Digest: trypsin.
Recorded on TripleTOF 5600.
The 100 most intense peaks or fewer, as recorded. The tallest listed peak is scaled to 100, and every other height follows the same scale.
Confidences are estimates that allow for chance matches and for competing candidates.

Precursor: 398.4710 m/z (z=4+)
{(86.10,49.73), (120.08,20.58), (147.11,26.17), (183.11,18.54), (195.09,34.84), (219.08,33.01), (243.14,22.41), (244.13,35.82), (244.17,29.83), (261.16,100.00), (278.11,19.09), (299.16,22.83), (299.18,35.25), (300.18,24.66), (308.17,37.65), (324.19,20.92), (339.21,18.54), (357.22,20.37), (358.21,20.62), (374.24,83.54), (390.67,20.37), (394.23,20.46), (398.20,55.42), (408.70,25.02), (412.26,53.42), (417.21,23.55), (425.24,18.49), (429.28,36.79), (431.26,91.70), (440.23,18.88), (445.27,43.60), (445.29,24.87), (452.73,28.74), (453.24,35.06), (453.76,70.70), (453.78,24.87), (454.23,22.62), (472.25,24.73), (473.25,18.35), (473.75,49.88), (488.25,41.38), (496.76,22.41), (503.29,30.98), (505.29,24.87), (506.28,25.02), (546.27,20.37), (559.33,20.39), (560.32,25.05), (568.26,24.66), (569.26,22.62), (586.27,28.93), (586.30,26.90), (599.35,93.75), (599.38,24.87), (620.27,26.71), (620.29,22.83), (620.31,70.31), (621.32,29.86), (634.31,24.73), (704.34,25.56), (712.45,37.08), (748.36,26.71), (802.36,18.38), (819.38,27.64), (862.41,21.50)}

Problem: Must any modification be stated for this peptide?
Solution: No modifications to list.

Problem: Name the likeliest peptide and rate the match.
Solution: {"VGSLDNVGHLPAGGAVK": 0.99}

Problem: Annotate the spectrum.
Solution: imm L/I (86.10); y1+ (147.11); y6-NH3++ (243.14); b3+ (244.13); y7++ (300.18); internal-GHL (308.17); b4-H2O+ (339.21); b4+ (357.22); y4+ (374.24); y5+ (431.26); internal-PAGGAV (453.24); y10++ (453.76); b5-H2O+ (454.23); b10-NH3++ (488.25); b10++ (496.76); y11++ (503.29); y12++ (560.32); b6+ (586.27); y7+ (599.35); b9-NH3+ (862.41)